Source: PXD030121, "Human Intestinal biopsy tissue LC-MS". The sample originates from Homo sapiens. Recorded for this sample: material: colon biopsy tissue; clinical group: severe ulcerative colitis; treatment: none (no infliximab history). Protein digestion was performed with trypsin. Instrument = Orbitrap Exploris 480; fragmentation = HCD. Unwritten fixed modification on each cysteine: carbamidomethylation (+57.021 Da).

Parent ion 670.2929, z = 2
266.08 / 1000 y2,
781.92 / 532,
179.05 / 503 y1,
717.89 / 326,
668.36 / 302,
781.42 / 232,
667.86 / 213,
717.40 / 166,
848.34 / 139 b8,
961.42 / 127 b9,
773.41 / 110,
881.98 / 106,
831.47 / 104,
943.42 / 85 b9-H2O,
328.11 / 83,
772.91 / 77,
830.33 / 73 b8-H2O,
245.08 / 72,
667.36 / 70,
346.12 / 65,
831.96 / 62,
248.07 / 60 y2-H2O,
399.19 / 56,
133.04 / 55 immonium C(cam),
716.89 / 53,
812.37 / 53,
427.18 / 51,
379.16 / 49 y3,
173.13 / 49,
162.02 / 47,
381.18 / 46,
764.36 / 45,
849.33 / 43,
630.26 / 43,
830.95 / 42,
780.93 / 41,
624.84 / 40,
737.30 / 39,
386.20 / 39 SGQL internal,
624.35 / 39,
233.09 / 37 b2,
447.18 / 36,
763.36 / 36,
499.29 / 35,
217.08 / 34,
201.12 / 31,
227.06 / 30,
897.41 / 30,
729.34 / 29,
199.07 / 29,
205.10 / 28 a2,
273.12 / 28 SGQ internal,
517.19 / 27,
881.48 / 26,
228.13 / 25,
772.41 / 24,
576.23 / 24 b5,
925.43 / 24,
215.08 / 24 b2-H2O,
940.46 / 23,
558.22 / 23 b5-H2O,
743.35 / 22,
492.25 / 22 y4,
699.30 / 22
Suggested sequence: MTVDESGQLISC
Est. probability: 0.99
PTMs: only the fixed ones | Elemental formula: C53H90N14O22S2 | Calculated monoisotopic mass: 1338.5796 Da | Mass error: -6.2 ppm | Explained intensity: 39% | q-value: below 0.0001 | Protein: WD repeat-containing protein 1 (WDR1, O75083) | Residues: 371-382 | Termini: one end was not made by the enzyme | Order not shown by the fragments: M1-T2, V3-E5, S6-Q8